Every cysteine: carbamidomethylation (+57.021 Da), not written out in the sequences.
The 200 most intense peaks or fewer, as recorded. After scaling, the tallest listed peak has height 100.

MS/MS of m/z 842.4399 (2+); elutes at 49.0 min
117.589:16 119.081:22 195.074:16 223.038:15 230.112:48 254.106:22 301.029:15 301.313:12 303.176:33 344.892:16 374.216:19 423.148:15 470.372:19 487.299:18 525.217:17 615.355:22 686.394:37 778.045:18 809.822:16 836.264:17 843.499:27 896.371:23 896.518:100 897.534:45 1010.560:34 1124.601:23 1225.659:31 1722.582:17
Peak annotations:
303.176: y2 +QR
374.216: y3 +A
487.299: y4 +L
615.355: y5 +Q
686.394: y6 +A
896.518: y8 +PI
1010.560: y9 +N
1124.601: y10 +N
1225.659: y11 +T
230.112: b2 +TQ
Possible peptides: {"TQQTTNNPIAQLAQR": 0.99}
Elemental formula: C69H118N24O25
Precursor mass error: -2.8 ppm
Backbone bonds with an ion: 10 of 14
Source protein: Uncharacterized protein (NITMOv2_1370, A0A0K2GB31)
Location: 52-66
Observed mass: 1682.865 Da
Order not shown by the fragments: T1-Q2, Q3-T4, P8-I9, Q14-R15

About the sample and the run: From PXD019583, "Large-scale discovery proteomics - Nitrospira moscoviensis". Taxon: Nitrospira moscoviensis. Sample conditions: run type: fraction series; strain: M-1; genome: NZ_CP011801.1; material: cells; medium: NOB mineral salts medium with nitrite; setting: membrane bioreactor, steady state; extract: soluble protein fraction, high pH reversed-phase fractionated; fraction: high pH fraction 8. The protease used was trypsin. Mass spectrometer used: Q Exactive.